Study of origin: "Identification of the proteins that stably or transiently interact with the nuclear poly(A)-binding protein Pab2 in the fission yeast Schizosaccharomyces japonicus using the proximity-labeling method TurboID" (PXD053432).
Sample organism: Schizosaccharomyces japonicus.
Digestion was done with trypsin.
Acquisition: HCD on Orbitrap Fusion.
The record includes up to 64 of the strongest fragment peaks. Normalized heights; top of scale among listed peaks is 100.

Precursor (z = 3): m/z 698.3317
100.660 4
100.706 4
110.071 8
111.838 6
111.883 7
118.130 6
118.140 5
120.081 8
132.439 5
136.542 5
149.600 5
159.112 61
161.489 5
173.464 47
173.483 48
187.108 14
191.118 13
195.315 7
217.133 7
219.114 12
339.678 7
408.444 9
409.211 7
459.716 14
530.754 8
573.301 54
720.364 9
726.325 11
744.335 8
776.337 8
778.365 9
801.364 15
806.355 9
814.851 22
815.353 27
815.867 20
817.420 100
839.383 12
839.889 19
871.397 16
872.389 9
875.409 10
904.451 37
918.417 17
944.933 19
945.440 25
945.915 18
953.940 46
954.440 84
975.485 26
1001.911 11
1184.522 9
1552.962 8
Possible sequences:
1. AFVDDEVAAAEASPFPEATR | 90%
Formula: C92H137N23O33; Calculated mass: 2091.9749 Da; Share of listed intensity explained: 30%; Bonds covered: 8 of 19; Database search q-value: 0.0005; From protein: Pyruvate dehydrogenase E1 component subunit alpha (pda1, B6JZG7); Location: 363-382; Protein's organism: Schizosaccharomyces japonicus; Precursor neutral mass: 2091.973 Da; Order not fixed by the main ion series: A1-F2, V3-V7, A10-E11, P16-R20
Peak assignments: imm(F) (120.081); a_2 (191.118); b_2 (219.114); y_7^2 (409.211); y_5 (573.301); y_6 (720.364); b_7 (776.337); y_7 (817.420); y_8 (904.451); b_9 (918.417); y_9 (975.485)